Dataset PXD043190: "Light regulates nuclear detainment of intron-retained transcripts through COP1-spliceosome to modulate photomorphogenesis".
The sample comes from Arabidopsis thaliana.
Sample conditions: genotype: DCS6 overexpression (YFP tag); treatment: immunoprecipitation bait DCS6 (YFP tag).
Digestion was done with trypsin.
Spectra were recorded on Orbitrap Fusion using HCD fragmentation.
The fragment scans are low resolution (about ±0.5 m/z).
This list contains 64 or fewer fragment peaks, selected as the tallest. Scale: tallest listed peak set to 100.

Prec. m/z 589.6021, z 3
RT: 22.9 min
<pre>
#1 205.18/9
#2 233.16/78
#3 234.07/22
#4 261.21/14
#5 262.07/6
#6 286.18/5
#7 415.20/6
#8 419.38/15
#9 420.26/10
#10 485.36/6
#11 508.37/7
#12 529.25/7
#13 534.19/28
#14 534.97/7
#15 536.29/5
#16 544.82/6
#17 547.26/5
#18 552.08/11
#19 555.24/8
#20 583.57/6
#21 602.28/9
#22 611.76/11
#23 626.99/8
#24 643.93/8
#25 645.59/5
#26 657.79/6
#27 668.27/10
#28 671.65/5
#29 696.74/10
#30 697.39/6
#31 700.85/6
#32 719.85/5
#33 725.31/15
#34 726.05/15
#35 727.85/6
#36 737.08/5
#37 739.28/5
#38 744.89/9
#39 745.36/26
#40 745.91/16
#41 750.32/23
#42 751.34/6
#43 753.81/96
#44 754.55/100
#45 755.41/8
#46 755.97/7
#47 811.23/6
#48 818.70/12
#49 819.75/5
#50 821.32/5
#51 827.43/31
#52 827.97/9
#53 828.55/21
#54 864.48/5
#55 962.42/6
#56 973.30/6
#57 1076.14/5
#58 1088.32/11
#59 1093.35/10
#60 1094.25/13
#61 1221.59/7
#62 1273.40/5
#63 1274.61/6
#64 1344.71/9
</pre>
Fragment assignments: y4+ (419.38), y5+ +D (534.19), y7+ +SE (750.32), y8+ +N (864.48), y10+ +DN (1093.35), y10++ (547.26), y11+ +K (1221.59), y11++ (611.76), y12++ +N (668.27), y13++ +G (696.74), y14++ +G (725.31), y15++ +G (753.81), y16++ +F (827.43), y16+++ (552.08), b2+ +LF (261.21), y11-H2O++ (602.28), y15-H2O++ (744.89), b6-NH3+ (529.25), a2+ (233.16), y7+ iso1 (751.34)
Leading candidate: LFGGGNKDNNSEDGQSK [very high]
Bonds covered: 11 of 16
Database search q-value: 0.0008
Protein: Nucleoid-associated protein At2g24020, chloroplastic (STIC2, O82230)
Residues: 52-68
Protein's organism: Arabidopsis thaliana
Specificity: one end was not made by the enzyme